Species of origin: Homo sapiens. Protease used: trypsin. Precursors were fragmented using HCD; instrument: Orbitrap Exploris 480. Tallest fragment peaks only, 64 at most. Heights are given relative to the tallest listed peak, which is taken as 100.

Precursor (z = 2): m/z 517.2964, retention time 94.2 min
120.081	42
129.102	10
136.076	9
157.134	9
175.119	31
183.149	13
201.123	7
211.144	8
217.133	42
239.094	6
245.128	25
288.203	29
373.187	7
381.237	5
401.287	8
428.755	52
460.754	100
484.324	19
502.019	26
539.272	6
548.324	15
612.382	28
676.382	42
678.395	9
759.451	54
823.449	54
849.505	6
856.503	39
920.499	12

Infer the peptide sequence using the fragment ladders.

Since the precursor at m/z 517.2964 has charge 2+, its neutral mass is 1032.578 Da.

Starting from water plus a proton (19.018), the y series reads from the C-terminus:
y1 175.119: +156.101 = R
y2 288.203: +113.084 = L/I
y3 401.287: +113.084 = L/I
y4 548.324: +147.037 = M(+15.99)
y5 676.382: +128.058 = Q
y6 823.449: +147.067 = F
y7 920.499: +97.050 = P
Difference between MH+ and the last y ion: 113.09 = L/I

Result: IPFQM[+15.9949]LLR, 1032.579 Da (calculated). The ladders do not distinguish L from I.

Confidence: confident
What each peak is:
y7^2	460.75
y6	823.45
y6-CH4SO	759.45
y7-CH4SO^2	428.76
y5	676.38
internal-PF-CO	217.13
immonium F	120.08
y7-CH4SO	856.50
y1	175.12
y2	288.20
y5-CH4SO	612.38
internal-PF	245.13
y4-CH4SO	484.32
y4	548.32
a2	183.15
y7	920.50
y3	401.29
b2	211.14
internal-PFQ	373.19